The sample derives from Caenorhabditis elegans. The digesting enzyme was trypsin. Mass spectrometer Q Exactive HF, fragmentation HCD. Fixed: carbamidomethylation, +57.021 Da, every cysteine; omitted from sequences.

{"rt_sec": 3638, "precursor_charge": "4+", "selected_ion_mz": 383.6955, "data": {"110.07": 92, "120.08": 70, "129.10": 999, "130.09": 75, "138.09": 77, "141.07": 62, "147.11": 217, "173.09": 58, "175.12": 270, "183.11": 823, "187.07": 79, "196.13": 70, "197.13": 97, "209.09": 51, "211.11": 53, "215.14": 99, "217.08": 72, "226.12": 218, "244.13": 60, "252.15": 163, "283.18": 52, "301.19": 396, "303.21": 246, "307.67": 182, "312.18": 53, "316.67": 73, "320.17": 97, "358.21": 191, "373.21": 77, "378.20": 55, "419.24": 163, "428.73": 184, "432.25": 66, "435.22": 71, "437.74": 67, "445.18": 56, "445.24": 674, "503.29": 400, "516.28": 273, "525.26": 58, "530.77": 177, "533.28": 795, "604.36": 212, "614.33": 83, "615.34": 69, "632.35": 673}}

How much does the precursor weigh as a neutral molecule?
Take the m/z, subtract 1.00728, multiply what remains by 4, and you get 1530.753 Da.

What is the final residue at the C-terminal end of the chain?
Arginine (R).

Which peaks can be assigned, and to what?
503.29 is y4, 175.12 is y1, 303.21 is y2, 428.73 is y7-H2O++, 307.67 is y5-H2O++, 530.77 is y9++, 252.15 is y4++, 614.33 is y5-H2O, 373.21 is y6++, 316.67 is y5++, 435.22 is y11+++, 437.74 is y7++, 432.25 is y3, 525.26 is b5-H2O, 211.11 is b2-H2O

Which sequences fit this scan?
1. EVDKADELEAEKR - 0.99
Looks chimeric with: RYVNVASGPGK/3 at m/z 383.21, with 147.11 is y1, 301.19 is y3, 320.17 is b2, 358.21 is y4, 419.24 is b3, 445.24 is y5, 516.28 is y6, 533.28 is b4